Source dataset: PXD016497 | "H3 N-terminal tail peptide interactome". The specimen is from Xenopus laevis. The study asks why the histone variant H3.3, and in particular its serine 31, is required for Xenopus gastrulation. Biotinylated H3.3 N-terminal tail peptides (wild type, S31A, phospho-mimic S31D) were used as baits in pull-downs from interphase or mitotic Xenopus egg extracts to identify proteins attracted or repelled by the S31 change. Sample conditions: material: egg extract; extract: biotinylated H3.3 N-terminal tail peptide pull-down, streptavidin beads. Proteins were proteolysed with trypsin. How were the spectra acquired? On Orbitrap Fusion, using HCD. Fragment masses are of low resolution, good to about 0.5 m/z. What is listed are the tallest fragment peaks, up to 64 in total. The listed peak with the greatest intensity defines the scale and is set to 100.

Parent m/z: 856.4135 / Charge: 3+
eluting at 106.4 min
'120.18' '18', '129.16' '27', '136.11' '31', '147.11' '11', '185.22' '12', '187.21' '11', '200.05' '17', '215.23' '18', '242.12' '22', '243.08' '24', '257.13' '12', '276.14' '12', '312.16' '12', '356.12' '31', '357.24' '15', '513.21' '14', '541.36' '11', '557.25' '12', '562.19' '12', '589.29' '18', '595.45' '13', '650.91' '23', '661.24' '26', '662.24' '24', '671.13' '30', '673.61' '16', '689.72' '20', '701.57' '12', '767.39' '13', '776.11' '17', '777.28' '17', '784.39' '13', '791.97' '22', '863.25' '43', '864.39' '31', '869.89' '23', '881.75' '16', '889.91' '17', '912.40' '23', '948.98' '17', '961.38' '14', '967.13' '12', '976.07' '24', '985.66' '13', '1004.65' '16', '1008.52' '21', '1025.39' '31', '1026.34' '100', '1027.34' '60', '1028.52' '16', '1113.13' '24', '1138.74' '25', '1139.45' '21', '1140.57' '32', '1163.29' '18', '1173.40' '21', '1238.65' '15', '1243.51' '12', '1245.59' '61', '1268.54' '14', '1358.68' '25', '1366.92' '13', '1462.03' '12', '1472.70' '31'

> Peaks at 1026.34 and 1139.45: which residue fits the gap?
The separation is 113.11, consistent with leucine or isoleucine (L/I) at residue mass 113.08.

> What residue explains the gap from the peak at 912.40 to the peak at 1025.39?
Spacing 112.99 -> leucine or isoleucine (L/I), residue mass 113.08.

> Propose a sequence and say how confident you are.
1. LEGDAALNQLFQQIYSDGNDEVK (firm)

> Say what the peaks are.
y1 (147.11); y6 (661.24); y8 (863.25); y9 (1026.34); y10 (1139.45); y21^2 (1163.29); b2 (243.08); b6 (557.25); b8 (784.39); b9 (912.40); b10 (1025.39); b12^2 (650.91); b8-NH3 (767.39); imm(Y) (136.11); y9 iso1 (1027.34)